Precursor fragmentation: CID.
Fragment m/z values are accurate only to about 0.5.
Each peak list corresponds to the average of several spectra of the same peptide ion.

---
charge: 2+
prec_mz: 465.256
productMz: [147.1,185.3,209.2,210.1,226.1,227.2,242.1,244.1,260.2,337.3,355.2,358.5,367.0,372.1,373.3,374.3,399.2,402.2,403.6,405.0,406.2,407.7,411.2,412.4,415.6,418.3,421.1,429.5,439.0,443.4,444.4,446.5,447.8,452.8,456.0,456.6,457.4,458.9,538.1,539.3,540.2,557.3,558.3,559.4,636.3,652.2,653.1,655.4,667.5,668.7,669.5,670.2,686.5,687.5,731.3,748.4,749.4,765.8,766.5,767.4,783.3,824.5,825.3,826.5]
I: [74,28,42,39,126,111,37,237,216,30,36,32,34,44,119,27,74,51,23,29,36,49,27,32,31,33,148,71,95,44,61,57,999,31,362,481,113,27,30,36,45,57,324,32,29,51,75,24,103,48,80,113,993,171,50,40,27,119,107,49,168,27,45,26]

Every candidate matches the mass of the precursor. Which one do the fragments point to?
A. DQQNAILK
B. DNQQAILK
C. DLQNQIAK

Candidate A. Count the b and y ions that match: 12 for A, 9 for B and 4 for C.

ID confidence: 99%
What each peak is: 147.1 = y1, 260.2 = y2, 373.3 = y3, 444.4 = y4, 558.3 = y5, 686.5 = y6, 244.1 = b2, 372.1 = b3, 557.3 = b5, 670.2 = b6, 783.3 = b7, 669.5 = y6-NH3, 226.1 = b2-H2O, 539.3 = b5-H2O, 540.2 = b5-NH3, 766.5 = b7-NH3, 456.6 = prec-H2O 2+, 374.3 = y3 M+1, 559.4 = y5 M+1, 687.5 = y6 M+1, 767.4 = b7-NH3 M+1